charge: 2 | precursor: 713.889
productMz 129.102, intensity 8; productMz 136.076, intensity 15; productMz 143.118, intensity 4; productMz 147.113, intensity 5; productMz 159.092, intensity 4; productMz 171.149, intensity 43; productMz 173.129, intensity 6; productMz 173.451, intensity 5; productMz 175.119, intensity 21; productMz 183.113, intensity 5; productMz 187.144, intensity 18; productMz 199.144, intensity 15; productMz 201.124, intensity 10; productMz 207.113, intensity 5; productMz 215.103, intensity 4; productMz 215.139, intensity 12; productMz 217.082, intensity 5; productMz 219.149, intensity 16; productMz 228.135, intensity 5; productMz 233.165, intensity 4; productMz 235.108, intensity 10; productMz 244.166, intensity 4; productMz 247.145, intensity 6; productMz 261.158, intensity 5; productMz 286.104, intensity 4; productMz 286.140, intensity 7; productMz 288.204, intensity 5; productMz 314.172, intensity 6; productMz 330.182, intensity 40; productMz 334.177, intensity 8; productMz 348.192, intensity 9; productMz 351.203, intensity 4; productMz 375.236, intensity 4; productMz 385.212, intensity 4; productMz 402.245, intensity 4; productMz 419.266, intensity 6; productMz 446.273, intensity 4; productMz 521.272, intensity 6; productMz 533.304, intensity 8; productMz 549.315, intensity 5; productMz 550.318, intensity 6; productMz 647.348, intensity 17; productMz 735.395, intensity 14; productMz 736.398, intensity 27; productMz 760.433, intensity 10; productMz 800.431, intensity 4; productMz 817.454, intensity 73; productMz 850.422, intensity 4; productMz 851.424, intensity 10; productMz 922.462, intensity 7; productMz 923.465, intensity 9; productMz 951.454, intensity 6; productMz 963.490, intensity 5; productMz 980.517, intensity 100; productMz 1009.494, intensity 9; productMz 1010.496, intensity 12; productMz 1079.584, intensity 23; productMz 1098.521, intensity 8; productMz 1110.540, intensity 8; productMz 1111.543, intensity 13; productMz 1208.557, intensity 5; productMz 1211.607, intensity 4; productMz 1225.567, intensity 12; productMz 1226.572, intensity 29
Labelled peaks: y1 +R 175.119, y2 +L 288.204, y3 +S 375.236, y4 +A 446.273, y5 +S 533.304, y6 +N 647.348, y7 +L 760.433, y8 +G 817.454, y9 +Y 980.517, y10 +V 1079.584, b2 +LS 201.124, b3 +F 348.192, y8-17 800.431, b2-18 183.113, b3-18 330.182, b9-18 963.490, a2 173.129, int(SF-28) 207.113, int(FV-28) 219.149, int(LN) 228.135, int(SF) 235.108, int(FV) 247.145, int(SFV) 334.177, imm Y 136.076
Candidates:
1. LSFVYGLNSASLR	almost certain, 99%
Modified residues: none
Elemental formula: C65H103N17O19
Theoretical neutral mass: 1425.7616 Da
Bond coverage: 11 of 12
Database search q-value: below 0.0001
From protein: Phospholipase, patatin family (HMPREF0397_1968, D5RFI3)
Residues: 625-637
Neutral mass: 1425.763 Da

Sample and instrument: The sample material stems from Fusobacterium nucleatum subsp. nucleatum ATCC 23726. Experimental condition: strain: ATCC 23726; material: cells; genome: NZ_CP028109.1. The proteins were cleaved with trypsin. Spectra were recorded on Orbitrap Fusion using HCD fragmentation.